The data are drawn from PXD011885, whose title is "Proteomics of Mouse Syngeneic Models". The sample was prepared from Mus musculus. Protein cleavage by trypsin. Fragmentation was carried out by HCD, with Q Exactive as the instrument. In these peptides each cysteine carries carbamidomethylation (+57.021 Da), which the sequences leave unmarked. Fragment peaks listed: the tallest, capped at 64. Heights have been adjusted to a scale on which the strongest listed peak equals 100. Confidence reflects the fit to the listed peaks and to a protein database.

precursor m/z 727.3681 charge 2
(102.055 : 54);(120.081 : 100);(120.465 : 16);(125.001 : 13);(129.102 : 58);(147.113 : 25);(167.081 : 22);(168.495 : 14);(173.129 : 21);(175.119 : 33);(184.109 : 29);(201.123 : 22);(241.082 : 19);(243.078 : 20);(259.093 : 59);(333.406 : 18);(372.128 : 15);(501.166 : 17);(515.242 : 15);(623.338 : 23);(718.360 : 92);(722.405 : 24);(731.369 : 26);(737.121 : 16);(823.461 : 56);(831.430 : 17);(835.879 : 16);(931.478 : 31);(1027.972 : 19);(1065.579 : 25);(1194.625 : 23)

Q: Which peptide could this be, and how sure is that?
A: QMEELTVSEFLK (99%)

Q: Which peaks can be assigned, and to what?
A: immonium E (102.055), immonium F (120.081), y1-H2O (129.102), y1 (147.113), internal TV-CO (173.129), internal TV (201.123), internal EE-H2O (241.082), b2-NH3 (243.078), internal EE (259.093), b4-NH3 (501.166), y5 (623.338), parent-H2O++ (718.360), y6 (722.405), y7 (823.461), y9 (1065.579), y10 (1194.625)

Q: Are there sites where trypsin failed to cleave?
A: It has none.

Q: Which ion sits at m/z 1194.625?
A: The peak at m/z 1194.625 is assigned to y10, which represents the last 10 residues (EELTVSEFLK), charge 1+.

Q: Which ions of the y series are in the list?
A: y1, y5, y6, y7, y9 and y10.

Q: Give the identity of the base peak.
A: The ion immonium F accounts for m/z 120.081: the immonium ion of phenylalanine.